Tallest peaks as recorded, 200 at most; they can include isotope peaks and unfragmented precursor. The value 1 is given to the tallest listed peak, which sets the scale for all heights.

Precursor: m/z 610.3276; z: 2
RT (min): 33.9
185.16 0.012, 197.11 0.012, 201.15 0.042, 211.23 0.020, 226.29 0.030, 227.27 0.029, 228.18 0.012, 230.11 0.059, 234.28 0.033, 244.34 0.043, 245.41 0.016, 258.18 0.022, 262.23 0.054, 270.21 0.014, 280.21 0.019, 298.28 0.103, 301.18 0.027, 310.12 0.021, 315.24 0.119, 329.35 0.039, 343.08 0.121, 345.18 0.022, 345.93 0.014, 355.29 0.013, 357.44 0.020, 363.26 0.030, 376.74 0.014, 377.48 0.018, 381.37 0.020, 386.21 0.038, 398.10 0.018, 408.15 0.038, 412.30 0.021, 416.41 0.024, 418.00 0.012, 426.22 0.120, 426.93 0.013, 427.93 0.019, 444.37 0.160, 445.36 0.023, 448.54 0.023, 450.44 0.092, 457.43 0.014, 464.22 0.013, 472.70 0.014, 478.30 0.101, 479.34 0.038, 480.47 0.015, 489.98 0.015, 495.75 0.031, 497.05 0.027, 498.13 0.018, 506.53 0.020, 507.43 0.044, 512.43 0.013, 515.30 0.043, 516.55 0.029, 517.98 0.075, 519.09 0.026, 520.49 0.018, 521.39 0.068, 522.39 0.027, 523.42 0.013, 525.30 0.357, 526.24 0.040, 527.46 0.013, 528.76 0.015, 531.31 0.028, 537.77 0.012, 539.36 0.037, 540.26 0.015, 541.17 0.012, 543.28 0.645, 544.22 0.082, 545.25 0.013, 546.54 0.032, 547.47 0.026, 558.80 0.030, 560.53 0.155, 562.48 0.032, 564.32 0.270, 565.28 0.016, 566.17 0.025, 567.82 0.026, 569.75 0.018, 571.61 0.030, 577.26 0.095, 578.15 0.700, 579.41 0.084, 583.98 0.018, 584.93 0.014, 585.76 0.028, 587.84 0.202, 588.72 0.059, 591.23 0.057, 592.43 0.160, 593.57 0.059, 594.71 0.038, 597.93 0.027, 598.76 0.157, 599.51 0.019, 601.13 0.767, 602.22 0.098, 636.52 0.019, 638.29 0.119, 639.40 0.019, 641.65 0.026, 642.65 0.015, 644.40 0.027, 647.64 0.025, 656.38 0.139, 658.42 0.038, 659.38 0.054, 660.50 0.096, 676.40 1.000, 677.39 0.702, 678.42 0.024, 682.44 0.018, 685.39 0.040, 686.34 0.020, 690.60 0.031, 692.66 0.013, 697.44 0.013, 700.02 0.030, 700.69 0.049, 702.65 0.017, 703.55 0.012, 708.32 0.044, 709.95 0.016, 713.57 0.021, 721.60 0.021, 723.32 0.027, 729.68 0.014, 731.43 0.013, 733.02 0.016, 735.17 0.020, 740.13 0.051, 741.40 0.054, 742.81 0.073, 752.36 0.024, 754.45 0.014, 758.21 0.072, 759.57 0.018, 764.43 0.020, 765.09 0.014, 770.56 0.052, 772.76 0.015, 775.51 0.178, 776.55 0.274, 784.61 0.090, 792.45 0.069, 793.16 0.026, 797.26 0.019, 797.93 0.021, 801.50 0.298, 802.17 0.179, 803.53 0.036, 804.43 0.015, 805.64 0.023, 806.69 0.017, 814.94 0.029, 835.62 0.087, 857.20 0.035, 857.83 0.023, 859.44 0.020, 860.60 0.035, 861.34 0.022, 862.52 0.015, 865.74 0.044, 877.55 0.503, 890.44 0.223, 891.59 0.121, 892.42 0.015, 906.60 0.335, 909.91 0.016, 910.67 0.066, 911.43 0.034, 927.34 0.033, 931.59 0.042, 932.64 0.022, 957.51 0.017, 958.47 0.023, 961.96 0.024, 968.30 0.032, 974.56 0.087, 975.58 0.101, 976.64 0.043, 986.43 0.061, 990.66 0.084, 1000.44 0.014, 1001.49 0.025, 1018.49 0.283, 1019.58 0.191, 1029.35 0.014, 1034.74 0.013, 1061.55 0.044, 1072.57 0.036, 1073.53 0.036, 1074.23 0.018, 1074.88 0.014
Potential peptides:
1. SAAITVLNSESK - 0.99
Calculated mass: 1218.6456 Da; Mass error: -4.0 ppm; Intensity explained: 35%; Cleavages seen: 9 of 11; Specificity: one end was not made by the enzyme
Annotation:
234.28,y2+
363.26,y3+
450.44,y4+
564.32,y5+
677.39,y6+
776.55,y7+
877.55,y8+
990.66,y9+
1061.55,y10+
230.11,b3+
343.08,b4+
444.37,b5+
543.28,b6+
656.38,b7+
770.56,b8+
659.38,y6-H2O+
426.22,b5-H2O+
525.30,b6-H2O+
638.29,b7-H2O+
315.24,a4+
601.13,p-H2O++
445.36,b5+ isotope
526.24,b6-H2O+ isotope
544.22,b6+ isotope
565.28,y5+ isotope
639.40,b7-H2O+ isotope
678.42,y6+ isotope

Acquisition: organism=Magallana gigas. Sample details: material: gill mitochondria. The protease here was trypsin. Peptide fragmentation: CID. Fragment m/z values are accurate only to about 0.5.